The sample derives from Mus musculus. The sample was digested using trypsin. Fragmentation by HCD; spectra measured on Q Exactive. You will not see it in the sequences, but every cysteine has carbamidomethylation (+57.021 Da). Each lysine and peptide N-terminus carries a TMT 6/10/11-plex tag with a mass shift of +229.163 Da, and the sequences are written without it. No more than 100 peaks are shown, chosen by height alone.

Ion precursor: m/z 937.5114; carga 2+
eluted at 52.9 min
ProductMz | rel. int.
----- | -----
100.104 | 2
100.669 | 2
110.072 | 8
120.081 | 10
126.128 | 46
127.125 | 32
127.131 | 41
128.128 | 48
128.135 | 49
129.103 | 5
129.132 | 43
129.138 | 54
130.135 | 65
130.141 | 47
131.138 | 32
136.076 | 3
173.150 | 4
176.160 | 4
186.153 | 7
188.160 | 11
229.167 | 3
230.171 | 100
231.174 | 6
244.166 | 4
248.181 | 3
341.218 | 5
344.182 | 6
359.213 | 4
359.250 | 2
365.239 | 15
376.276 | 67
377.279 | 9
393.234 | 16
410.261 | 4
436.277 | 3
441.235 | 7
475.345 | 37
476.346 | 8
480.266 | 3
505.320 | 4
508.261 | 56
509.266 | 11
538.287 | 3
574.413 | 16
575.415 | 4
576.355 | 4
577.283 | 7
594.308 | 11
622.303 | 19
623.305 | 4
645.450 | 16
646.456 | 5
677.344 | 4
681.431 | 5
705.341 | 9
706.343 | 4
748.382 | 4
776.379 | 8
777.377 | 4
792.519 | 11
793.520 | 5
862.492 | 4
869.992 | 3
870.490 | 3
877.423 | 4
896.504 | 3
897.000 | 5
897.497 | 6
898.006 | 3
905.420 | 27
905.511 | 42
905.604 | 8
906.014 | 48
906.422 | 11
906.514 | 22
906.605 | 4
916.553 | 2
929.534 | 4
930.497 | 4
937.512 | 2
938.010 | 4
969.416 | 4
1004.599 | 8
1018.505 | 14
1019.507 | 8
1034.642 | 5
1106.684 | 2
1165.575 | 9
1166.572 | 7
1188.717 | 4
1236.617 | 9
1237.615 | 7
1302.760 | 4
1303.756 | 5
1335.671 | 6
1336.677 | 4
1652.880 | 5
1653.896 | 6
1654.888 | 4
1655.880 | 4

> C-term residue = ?
Lysine, K.

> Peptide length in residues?
Its length is 12 residues.

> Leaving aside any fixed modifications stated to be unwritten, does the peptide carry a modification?
Yes. Present: oxidation on M4.

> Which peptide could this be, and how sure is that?
YDNM[Oxidation]AELFAVVK 99%

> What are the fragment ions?
230.171 cleaved tag, 376.276 y1, 130.135 tag reporter, 508.261 b2, 129.138 tag reporter, 128.135 tag reporter, 906.014 precursor-64(2+) isotope, 128.128 tag reporter, 130.141 tag reporter, 126.128 tag reporter, 129.132 tag reporter, 905.511 precursor-64(2+), 127.131 tag reporter, 475.345 y2, 131.138 tag reporter, 127.125 tag reporter, 905.420 b6-64, 906.514 precursor-64(2+) 2nd isotope, 622.303 b3, 393.234 b1, 645.450 y4, 574.413 y3, 365.239 a1, 1018.505 b7-64, 594.308 a3, 792.519 y5, 509.266 b2 isotope, 120.081 immonium F, 1165.575 b8-64, 377.279 y1 isotope, 705.341 b4-64, 1236.617 b9-64, 1019.507 b7-64 isotope, 905.604 y6, 776.379 b5-64, 476.346 y2 isotope, 1237.615 b9-64 isotope, 1166.572 b8-64 isotope, 231.174 cleaved tag isotope, 1335.671 b10-64, 646.456 y4 isotope, 1034.642 y7, 793.520 y5 isotope, 1303.756 y10-64 isotope, 777.377 b5-64 isotope, 938.010 precursor(2+) isotope, 575.415 y3 isotope, 623.305 b3 isotope, 706.343 b4-64 isotope, 1302.760 y10-64, 1336.677 b10-64 isotope, 1188.717 y9-64, 969.416 b6, 136.076 immonium Y, 480.266 a2, 359.250 y1-17, 937.512 precursor(2+)

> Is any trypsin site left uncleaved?
The peptide contains none.

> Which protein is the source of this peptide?
Vacuolar protein sorting-associated protein 28 homolog (Vps28, Q9D1C8), residues 36 to 47.

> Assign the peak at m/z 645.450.
Ion: y4. m/z: 645.450. Corresponds to the last 4 residues (AVVK), charge 1+.

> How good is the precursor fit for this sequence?
The error is +1.1 ppm relative to the theoretical m/z of 937.5103.